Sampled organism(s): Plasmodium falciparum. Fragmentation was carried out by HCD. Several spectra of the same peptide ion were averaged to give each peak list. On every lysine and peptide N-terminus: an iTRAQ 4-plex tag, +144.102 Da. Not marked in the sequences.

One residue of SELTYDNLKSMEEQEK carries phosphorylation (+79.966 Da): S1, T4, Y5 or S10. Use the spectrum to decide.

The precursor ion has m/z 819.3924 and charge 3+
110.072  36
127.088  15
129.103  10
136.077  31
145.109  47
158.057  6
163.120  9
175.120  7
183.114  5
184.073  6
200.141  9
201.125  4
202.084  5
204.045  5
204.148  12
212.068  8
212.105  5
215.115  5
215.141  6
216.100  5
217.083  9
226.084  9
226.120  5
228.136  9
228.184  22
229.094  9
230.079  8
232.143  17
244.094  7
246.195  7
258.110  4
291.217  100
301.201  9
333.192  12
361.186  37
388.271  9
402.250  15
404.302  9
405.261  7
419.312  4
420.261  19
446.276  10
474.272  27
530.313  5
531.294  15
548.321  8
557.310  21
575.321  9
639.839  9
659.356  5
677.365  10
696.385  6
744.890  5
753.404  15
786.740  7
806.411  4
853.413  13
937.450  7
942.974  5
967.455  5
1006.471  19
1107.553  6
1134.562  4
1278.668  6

For b6 at 853.413 and b7 at 967.455, S10 gives a match and placement on Y5 gives none. A modification at S10 accounts for b4 at 575.321, b6 at 853.413 and b7 at 967.455, whereas one at T4 does not. Looking at b1 at 232.143, b2 at 361.186 and b3 at 474.272, the match is with S10, not with S1. The location is S10: SELTYDNLKS[Phospho]MEEQEK.

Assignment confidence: 99%
Labelled peaks:
136.077	immonium Y
145.109	intact tag
200.141	internal NL-CO
202.084	internal DN-CO
204.148	a1
215.141	internal LT
228.136	internal NL
230.079	internal DN
232.143	b1
258.110	internal EQ
291.217	y1
333.192	a2
361.186	b2
402.250	y2-H2O
420.261	y2
446.276	a3
474.272	b3
530.313	y3-H2O
531.294	y3-NH3
548.321	y3
557.310	b4-H2O
575.321	b4
639.839	y8-H3PO4 2+
659.356	y4-H2O
677.365	y4
696.385	y9-H3PO4 2+
753.404	y10-H3PO4 2+
786.740	precursor-H3PO4 3+
806.411	y5
853.413	b6
937.450	y6
942.974	y13-H3PO4 2+
967.455	b7
1006.471	y7-H3PO4
1278.668	y8-H3PO4